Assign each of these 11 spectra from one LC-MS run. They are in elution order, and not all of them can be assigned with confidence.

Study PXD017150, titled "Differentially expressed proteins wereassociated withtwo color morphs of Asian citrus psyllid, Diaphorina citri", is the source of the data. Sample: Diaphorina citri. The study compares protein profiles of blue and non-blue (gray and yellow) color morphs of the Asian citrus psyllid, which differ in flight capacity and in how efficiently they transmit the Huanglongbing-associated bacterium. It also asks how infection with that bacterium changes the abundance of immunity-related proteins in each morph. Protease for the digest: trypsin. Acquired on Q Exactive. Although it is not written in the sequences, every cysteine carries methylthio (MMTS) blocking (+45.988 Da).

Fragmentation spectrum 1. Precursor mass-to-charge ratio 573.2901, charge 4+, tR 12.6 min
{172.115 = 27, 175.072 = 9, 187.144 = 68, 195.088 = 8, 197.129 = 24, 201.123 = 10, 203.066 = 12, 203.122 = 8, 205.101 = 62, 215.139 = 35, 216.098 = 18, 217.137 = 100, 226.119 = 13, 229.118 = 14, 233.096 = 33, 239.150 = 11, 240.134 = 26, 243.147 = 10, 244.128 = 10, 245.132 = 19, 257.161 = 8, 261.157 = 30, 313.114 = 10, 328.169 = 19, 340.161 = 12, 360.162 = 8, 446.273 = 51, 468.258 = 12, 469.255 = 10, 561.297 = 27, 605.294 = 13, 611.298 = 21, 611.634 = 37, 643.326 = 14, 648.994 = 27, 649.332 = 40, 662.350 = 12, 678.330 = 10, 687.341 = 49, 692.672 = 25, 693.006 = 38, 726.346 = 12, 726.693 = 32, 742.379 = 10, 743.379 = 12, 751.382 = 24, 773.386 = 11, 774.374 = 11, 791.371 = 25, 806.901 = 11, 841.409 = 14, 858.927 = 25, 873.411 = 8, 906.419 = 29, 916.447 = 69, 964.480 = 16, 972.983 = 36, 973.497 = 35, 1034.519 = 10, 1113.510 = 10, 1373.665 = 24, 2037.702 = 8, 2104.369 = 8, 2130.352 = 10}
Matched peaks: no ion series assigned
Ranking: unassigned

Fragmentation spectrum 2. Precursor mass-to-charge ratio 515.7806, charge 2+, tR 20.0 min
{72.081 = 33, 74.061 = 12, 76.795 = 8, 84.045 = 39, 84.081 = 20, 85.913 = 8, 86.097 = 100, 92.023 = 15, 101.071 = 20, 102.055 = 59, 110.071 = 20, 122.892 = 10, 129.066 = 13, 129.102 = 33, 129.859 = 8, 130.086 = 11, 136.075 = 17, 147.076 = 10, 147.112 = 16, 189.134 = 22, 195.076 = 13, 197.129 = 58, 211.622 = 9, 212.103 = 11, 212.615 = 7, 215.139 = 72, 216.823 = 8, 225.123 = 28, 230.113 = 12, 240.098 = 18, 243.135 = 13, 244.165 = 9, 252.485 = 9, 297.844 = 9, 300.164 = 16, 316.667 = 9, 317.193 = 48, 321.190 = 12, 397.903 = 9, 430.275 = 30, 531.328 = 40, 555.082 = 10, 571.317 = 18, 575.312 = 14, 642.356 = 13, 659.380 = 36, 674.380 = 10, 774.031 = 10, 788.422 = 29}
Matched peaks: no ion series assigned
Ranking: no reliable match

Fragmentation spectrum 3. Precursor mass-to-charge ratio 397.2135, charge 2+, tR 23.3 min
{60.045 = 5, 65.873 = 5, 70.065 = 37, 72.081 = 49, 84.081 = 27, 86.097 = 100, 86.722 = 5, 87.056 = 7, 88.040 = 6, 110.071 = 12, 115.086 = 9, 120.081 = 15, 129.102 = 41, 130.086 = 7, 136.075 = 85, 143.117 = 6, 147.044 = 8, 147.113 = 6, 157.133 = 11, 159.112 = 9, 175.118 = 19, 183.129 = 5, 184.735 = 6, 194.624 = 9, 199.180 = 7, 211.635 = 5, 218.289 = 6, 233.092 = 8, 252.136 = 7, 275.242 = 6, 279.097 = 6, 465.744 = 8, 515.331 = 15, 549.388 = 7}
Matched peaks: no ion series assigned
Ranking: not identified

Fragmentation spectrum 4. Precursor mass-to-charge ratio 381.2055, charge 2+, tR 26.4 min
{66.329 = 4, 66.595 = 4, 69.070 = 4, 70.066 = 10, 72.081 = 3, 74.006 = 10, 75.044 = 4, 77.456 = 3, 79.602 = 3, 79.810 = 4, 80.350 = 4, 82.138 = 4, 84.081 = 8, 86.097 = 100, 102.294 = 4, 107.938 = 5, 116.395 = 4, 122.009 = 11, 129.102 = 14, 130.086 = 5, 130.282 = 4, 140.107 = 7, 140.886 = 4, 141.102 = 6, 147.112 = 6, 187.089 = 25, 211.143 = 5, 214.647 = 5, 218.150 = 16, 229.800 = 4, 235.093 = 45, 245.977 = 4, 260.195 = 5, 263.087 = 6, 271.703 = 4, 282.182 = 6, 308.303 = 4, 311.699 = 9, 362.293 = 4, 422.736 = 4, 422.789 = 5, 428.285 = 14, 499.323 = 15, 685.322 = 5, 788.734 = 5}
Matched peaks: {"y1 +K": 147.112, "y4 +AIP": 428.285, "y4^2": 214.647, "y5 +A": 499.323, "b2 +CL": 263.087, "y1-18": 129.102, "y1-17": 130.086, "a1": 122.009, "a2": 235.093, "internal IP": 211.143, "internal AIP": 282.182, "immonium P": 70.066, "immonium K-17": 84.081, "immonium L/I": 86.097}
Ranking:
- CLAAIPK, probability 25%

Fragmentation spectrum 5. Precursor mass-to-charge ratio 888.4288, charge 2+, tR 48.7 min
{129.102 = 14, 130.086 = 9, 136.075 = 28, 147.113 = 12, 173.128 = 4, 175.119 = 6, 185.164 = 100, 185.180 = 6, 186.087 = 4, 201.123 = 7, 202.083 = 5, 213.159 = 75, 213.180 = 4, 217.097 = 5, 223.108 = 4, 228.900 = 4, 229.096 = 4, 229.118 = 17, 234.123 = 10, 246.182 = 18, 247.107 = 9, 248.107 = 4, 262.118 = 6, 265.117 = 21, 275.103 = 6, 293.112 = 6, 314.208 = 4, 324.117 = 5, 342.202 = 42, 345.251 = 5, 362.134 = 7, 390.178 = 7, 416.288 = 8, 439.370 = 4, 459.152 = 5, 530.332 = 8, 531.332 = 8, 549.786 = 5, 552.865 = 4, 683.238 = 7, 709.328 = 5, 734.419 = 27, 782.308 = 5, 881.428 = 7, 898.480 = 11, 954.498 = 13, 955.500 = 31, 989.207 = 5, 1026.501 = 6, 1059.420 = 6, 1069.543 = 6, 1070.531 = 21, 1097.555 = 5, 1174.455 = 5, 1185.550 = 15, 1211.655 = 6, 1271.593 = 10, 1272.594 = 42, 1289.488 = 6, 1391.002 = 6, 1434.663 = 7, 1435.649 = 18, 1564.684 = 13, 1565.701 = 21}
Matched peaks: no ion series assigned
Ranking: not identified

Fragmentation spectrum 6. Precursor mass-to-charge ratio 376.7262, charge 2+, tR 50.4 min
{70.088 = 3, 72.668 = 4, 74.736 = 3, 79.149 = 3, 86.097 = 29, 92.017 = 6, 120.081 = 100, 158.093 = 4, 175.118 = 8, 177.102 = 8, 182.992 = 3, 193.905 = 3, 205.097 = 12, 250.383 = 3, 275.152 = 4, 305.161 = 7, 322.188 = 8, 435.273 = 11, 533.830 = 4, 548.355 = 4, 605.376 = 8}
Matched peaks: no ion series assigned
Ranking: unassigned

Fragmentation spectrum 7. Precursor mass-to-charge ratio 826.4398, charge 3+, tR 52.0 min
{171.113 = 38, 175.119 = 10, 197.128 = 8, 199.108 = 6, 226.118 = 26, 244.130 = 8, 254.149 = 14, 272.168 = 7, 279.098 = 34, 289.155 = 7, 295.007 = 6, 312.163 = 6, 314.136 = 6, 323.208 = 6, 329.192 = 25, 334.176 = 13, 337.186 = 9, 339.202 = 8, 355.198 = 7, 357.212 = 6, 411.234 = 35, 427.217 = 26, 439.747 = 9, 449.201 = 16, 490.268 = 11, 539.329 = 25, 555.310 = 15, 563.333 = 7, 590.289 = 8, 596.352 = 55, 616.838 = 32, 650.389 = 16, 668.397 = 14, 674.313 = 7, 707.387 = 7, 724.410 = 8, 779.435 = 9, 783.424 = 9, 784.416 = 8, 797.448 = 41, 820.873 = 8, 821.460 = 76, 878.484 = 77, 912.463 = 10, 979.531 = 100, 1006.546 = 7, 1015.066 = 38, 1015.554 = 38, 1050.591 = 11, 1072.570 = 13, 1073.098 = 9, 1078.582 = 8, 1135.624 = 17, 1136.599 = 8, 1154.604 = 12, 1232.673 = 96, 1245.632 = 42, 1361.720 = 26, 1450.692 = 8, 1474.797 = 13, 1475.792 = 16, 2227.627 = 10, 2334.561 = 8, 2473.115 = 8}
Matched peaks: no ion series assigned
Ranking: unassigned

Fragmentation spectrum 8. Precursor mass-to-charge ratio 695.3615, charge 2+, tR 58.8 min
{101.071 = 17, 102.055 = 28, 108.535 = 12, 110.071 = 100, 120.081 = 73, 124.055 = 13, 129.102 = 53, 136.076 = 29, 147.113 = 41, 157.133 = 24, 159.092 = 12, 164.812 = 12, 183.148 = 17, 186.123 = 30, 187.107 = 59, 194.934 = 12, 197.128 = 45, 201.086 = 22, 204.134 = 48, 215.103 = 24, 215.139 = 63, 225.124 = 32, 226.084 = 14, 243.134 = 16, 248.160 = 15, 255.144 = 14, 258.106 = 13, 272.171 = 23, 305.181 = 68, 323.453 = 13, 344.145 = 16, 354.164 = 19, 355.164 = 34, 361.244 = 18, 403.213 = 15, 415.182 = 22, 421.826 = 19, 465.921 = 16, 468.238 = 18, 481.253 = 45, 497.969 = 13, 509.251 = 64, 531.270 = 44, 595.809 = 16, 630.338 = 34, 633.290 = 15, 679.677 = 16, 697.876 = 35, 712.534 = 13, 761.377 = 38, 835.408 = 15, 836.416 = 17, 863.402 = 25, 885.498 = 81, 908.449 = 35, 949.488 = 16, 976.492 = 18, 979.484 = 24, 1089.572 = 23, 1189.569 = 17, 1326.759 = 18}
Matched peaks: no ion series assigned
Ranking: none found

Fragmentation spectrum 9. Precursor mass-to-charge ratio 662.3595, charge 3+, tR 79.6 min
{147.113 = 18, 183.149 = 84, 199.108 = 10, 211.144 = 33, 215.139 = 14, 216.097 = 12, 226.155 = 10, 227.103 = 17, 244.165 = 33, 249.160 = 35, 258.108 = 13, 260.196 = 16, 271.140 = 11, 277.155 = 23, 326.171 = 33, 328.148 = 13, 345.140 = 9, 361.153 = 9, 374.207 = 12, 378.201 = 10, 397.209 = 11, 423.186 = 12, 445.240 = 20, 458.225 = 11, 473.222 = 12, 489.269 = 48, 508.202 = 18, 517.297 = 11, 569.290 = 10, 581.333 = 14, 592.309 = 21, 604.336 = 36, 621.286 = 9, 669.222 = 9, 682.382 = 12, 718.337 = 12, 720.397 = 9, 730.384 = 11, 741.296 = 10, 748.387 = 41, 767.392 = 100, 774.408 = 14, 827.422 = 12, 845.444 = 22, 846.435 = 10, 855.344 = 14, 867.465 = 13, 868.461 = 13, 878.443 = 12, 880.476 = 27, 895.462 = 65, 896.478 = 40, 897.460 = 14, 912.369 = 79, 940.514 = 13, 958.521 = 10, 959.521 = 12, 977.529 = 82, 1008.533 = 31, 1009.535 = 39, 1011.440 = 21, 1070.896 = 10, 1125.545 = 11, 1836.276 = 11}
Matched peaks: no ion series assigned
Ranking: not identified

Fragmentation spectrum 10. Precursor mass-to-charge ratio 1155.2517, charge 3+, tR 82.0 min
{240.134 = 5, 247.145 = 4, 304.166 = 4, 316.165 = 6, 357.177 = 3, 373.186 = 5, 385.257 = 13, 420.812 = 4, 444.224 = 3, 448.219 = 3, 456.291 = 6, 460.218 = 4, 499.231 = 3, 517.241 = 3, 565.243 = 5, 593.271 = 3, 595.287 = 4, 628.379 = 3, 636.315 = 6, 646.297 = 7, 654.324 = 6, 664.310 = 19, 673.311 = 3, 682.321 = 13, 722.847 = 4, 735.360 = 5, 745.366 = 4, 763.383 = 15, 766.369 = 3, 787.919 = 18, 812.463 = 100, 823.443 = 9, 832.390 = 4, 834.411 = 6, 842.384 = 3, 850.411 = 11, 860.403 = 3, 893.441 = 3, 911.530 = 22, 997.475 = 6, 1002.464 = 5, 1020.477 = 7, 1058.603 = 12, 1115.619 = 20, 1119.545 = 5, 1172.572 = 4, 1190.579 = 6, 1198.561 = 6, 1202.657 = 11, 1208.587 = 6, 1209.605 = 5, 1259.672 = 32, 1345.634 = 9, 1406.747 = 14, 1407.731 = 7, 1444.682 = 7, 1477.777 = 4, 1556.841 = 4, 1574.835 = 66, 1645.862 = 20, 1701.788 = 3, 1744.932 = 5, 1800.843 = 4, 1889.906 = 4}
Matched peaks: no ion series assigned
Ranking: unknown

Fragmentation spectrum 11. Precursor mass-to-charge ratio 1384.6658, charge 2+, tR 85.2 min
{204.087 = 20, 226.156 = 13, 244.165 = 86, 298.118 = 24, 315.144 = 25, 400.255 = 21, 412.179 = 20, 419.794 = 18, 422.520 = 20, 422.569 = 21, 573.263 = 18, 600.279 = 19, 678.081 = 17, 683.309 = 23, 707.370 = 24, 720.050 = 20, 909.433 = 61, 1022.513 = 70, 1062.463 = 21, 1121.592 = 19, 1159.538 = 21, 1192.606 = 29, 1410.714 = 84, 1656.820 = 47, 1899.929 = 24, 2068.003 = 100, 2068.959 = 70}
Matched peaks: no ion series assigned
Ranking: no peptide assigned